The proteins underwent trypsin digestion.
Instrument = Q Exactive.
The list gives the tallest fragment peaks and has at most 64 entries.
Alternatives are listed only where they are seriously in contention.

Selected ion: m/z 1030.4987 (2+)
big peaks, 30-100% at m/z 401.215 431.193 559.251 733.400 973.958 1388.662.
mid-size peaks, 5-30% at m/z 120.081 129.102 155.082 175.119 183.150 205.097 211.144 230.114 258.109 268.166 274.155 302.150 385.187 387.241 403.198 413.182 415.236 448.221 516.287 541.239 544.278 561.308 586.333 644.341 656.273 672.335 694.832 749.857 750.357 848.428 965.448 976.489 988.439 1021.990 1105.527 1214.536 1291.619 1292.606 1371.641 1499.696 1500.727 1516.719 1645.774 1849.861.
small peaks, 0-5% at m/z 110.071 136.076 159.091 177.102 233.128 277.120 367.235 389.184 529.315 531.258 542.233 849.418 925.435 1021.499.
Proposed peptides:
- IPGFEQPWEQDFGKPER | 99%
Mods: none
Explained intensity: 87%
Bond coverage: 15 of 16
Measured neutral mass: 2058.983 Da
Order not fixed by the main ion series: P15-E16
Fragment ions: 120.081 = imm F, 155.082 = internal PG, 159.091 = imm W, 175.119 = y1, 177.102 = internal GF-CO, 183.150 = a2, 205.097 = internal GF, 211.144 = b2, 230.114 = internal EQ-CO, 258.109 = internal EQ, 268.166 = b3, 277.120 = internal FE, 302.150 = internal PGF, 387.241 = a4, 401.215 = y3, 413.182 = internal PWE, 415.236 = b4, 431.193 = internal PGFE, 448.221 = internal DFGK, 516.287 = a5, 529.315 = y4, 541.239 = internal EQPW, 544.278 = b5, 559.251 = internal PGFEQ, 586.333 = y5, 644.341 = a6, 656.273 = internal PWEQD, 672.335 = b6, 694.832 = y11++, 733.400 = y6, 749.857 = y12-H2O++, 750.357 = y12-NH3++, 848.428 = y7, 925.435 = y15++, 965.448 = y16-NH3++, 973.958 = y16++, 976.489 = y8, 1021.499 = precursor-H2O++, 1021.990 = precursor-NH3++, 1105.527 = y9, 1291.619 = y10, 1371.641 = y11-NH3, 1388.662 = y11, 1499.696 = y12-NH3, 1516.719 = y12, 1645.774 = y13, 1849.861 = y15